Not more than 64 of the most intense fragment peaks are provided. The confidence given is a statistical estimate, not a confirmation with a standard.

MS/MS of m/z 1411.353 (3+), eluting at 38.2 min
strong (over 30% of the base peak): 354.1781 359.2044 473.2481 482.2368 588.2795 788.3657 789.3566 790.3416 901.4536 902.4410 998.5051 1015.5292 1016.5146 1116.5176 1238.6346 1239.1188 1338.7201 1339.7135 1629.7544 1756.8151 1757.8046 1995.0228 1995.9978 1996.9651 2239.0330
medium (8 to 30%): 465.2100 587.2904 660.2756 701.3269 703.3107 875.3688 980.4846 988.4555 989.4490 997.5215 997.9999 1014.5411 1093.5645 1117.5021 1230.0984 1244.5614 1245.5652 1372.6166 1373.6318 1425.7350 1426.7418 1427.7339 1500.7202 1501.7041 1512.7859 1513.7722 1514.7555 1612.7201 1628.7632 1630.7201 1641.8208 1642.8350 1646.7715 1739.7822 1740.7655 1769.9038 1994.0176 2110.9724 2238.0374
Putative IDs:
#1 HGSTNYSQLQQQQQQPQQQPQQQSSPQVIISNN(+0.98)NSPR (likely, 70%)
#2 HGSTNYSQLQQQQQQPQQQPQQQSSPQVIISN(+0.98)NNSPR (unlikely, 15%)
#3 HGSTNYSQLQQQQQQPQQQPQQQSSPQVIISNNN(+0.98)SPR (unlikely, 5%)
Localization is not certain.
Marked peaks, assuming the first: 354.1781 (internal QQP), 359.2044 (y3), 473.2481 (y4), 482.2368 (internal QQQP), 588.2795 (y5), 660.2756 (b6), 789.3566 (y7), 875.3688 (b8), 902.4410 (y8), 988.4555 (b9), 997.5215 (y9-18), 997.9999 (y18^2), 998.5051 (y9-17), 1015.5292 (y9), 1116.5176 (b10), 1230.0984 (y22-17^2), 1238.6346 (y22^2), 1244.5614 (b11), 1245.5652 (b11 13C), 1339.7135 (y12), 1372.6166 (b12), 1373.6318 (b12 13C), 1426.7418 (y13), 1427.7339 (y13 13C), 1500.7202 (b13), 1513.7722 (y14), 1628.7632 (b14), 1629.7544 (b14 13C), 1641.8208 (y15), 1642.8350 (y15 13C), 1739.7822 (b15-17), 1756.8151 (b15), 1757.8046 (b15 13C), 1769.9038 (y16), 1995.0228 (y18), 2238.0374 (b19), 2239.0330 (b19 13C)

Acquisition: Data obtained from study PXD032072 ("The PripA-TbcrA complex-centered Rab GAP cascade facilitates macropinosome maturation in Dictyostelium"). The sample was taken from Dictyostelium discoideum. The protease used was trypsin. The mass spectrometer used was Q Exactive, with HCD as the fragmentation method.